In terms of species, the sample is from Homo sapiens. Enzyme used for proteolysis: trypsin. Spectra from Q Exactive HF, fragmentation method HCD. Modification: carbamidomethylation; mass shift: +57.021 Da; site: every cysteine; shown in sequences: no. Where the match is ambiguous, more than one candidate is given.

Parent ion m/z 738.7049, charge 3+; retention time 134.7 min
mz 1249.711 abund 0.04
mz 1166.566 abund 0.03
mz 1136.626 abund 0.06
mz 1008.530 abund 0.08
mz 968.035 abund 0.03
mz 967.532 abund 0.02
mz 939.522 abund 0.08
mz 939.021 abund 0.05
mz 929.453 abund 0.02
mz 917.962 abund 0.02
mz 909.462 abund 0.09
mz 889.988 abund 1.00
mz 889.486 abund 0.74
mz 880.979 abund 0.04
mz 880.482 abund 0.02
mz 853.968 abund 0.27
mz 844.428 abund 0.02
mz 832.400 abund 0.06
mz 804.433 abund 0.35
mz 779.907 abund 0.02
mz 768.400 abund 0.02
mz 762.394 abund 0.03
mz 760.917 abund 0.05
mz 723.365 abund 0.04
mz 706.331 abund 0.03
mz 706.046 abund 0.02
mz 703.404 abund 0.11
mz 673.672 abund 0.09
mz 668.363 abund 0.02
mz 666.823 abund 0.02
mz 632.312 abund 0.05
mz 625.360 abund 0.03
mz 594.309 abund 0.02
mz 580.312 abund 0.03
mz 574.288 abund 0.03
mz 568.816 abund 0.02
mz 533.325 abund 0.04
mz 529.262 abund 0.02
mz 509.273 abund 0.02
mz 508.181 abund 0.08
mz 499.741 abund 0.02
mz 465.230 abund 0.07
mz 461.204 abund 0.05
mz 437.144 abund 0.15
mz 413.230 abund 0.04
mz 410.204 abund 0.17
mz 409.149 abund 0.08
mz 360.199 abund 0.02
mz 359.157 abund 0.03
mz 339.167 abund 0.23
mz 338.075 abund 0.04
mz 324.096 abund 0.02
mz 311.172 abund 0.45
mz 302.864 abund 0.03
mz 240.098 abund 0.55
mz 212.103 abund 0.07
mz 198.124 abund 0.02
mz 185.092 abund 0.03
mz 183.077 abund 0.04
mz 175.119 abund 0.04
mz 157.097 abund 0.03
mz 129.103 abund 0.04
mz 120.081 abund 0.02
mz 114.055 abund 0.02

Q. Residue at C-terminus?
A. Arginine (R)

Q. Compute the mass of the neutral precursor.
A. 2213.093 Da, from (m/z − 1.00728) × 3.

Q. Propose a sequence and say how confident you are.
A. (+42.01)-AS(+79.97)GVAVSDGVIKVFNDMKVR, 0.99

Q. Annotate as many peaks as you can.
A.
- y1 +R, 175.12
- y4 +MKV, 533.33
- y6 +ND, 762.39
- y7 +F, 909.46
- y8 +V, 1008.53
- y9 +K, 1136.63
- y9++, 568.82
- y10 +I, 1249.71
- y10++, 625.36
- y12++ +GV, 703.40
- y13++ +D, 760.92
- y14++ +S, 804.43
- y15++ +V, 853.97
- y16++ +A, 889.49
- y17++ +V, 939.02
- y18++ +G, 967.53
- b1 +(+42.01)-A, 114.06
- b3 +S(+79.97)G, 338.08
- b4 +V, 437.14
- b5 +A, 508.18
- y16-H2O++, 880.48
- y16-NH3++, 880.98
- b2-H3PO4, 183.08
- b3-H3PO4, 240.10
- b4-H3PO4, 339.17
- b5-H3PO4, 410.20
- b6-H3PO4, 509.27
- a4, 409.15
- precursor-H3PO4+++, 706.05
- internal-GV-CO, 129.10
- internal-GV, 157.10
- internal-S(+79.97)GV, 324.10
- internal-VSDG, 359.16
- imm(F), 120.08
- y16++ isotope, 889.99
- y17++ isotope, 939.52
- y18++ isotope, 968.04

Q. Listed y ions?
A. y1, y4, y6, y7, y8, y9, y10, y12, y13, y14, y15, y16, y17 and y18.

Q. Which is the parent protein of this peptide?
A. Cofilin-1 (CFL1, P23528), residues 2 to 21.

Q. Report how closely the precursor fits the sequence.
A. The calculated m/z equals 738.7045; accordingly, the error equals +0.6 ppm.